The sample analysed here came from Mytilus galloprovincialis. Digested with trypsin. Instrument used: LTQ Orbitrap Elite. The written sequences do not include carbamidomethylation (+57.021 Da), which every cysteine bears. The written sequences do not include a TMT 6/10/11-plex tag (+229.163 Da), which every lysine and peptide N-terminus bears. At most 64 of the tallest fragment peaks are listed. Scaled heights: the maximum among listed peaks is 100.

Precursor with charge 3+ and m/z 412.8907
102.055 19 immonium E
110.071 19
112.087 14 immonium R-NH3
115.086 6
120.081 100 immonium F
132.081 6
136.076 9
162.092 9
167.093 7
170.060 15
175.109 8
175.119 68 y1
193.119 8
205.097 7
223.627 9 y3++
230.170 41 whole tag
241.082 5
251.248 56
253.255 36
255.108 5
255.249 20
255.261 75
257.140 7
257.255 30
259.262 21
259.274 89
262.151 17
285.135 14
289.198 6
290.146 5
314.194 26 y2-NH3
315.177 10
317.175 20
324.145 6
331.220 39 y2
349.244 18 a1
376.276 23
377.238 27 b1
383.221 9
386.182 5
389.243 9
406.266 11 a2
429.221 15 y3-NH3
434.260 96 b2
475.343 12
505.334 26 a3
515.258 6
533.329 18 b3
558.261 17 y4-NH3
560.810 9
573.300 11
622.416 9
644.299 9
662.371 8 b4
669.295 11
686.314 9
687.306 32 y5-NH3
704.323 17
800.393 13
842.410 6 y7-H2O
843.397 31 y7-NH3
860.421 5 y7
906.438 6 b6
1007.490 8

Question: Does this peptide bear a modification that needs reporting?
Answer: No, none.

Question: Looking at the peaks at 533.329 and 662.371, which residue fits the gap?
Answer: The residue mass of glutamate (E) is 129.043, which matches the gap of 129.042.

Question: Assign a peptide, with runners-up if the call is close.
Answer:
1. FGVEEDRR [very high, 99%]